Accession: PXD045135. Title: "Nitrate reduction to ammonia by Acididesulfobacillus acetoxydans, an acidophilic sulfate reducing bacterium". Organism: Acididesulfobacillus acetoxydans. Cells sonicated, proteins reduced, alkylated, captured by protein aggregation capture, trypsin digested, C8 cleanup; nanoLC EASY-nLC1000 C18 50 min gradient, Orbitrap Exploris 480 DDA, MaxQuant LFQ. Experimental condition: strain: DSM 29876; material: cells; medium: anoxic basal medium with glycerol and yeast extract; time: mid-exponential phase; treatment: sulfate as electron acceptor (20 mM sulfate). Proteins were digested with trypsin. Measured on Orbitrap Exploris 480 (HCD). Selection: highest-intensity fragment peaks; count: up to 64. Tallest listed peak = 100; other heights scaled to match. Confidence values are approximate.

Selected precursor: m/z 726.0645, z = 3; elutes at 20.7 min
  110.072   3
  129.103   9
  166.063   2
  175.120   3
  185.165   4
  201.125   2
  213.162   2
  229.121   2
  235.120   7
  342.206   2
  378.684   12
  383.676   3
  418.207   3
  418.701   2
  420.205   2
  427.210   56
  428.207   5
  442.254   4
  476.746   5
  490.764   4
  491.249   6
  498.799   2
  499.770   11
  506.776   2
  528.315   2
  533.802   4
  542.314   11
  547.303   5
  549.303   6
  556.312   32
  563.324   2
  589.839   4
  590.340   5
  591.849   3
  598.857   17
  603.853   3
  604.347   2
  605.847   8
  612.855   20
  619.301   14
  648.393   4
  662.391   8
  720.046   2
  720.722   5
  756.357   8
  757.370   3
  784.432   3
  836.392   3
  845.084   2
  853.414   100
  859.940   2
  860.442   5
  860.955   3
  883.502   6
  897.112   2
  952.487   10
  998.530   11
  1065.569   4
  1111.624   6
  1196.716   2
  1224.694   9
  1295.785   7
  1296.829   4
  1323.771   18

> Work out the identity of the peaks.
110.072 is immonium H; 175.120 is y1; 185.165 is internal-LV-CO; 201.125 is internal-EV-CO; 213.162 is internal-LV; 229.121 is internal-EV; 235.120 is internal-PH; 342.206 is internal-DLL; 378.684 is y6 2+; 418.701 is y7-NH3 2+; 420.205 is y3; 427.210 is y7 2+; 442.254 is b8 2+; 476.746 is y8 2+; 490.764 is b9-H2O 2+; 491.249 is y4; 499.770 is b9 2+; 547.303 is b10-H2O 2+; 556.312 is b10 2+; 603.853 is b11-H2O 2+; 604.347 is b11-NH3 2+; 612.855 is b11 2+; 619.301 is y5; 662.391 is b12 2+; 756.357 is y6; 784.432 is b7; 836.392 is y7-NH3; 853.414 is y7; 883.502 is b8; 952.487 is y8; 998.530 is b9; 1065.569 is y9; 1111.624 is b10; 1224.694 is b11; 1323.771 is b12

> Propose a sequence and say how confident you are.
AGLRKEEVDLLVPHQANMR - 0.99

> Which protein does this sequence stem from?
Beta-ketoacyl-[acyl-carrier-protein] synthase III (fabH, A0A8S0X6P8), residues 240 to 258.

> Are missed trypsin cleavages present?
2 altogether: after R4 and K5.

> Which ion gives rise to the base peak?
m/z 853.414 corresponds to y7, i.e. the last 7 residues (PHQANMR), charge 1+.

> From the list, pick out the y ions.
y1, y3, y4, y5, y6, y7, y8 and y9.